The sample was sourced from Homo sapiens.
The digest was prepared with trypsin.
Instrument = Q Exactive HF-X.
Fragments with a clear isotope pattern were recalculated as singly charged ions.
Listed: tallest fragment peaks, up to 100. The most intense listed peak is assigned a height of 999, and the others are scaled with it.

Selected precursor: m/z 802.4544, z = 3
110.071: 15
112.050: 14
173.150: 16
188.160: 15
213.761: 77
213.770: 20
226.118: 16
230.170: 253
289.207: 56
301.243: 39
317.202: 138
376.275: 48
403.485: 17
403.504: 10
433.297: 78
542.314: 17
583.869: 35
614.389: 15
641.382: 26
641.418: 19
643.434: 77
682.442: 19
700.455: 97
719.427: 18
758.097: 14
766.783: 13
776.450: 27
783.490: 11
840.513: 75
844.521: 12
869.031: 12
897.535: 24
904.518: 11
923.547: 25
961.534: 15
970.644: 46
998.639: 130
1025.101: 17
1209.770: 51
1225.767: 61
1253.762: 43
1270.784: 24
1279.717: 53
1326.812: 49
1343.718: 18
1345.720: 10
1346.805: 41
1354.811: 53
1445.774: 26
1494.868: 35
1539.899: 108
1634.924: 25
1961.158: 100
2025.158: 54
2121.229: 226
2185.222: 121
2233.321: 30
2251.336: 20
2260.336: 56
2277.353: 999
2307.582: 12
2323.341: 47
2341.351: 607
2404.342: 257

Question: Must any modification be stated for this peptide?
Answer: Yes. Modification entry: a TMT 6/10/11-plex tag on the N-terminus, a TMT 6/10/11-plex tag on K5, oxidation on M10, oxidation on M12 and a TMT 6/10/11-plex tag on K17.

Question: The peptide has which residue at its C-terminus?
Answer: K (lysine).

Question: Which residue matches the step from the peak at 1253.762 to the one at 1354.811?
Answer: Here the gap is 101.049, a match for threonine (T) with its residue mass of 101.048.

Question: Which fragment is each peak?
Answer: 376.275: y1, 433.297: y2, 643.434: y4, 700.455: y5, 904.518: y7, 317.202: b1, 542.314: b3, 641.382: b4, 998.639: b5, 583.869: b7²⁺, 1253.762: b8, 1354.811: b9, 783.490: y6-CH4SO, 840.513: y7-CH4SO, 1343.718: y12-CH4SO, 2025.158: y16-CH4SO, 1494.868: b11-CH4SO, 289.207: a1, 970.644: a5, 1225.767: a8, 1326.812: a9, 230.170: intact tag

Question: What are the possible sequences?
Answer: (+229.16)-SPQVK(+229.16)PASTM(+15.99)GM(+15.99)GPLGK(+229.16) [99%]

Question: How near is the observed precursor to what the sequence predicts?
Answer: The calculated m/z equals 802.4548; accordingly, the error equals -0.5 ppm.

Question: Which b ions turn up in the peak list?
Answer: b1, b3, b4, b5, b7, b8 and b9.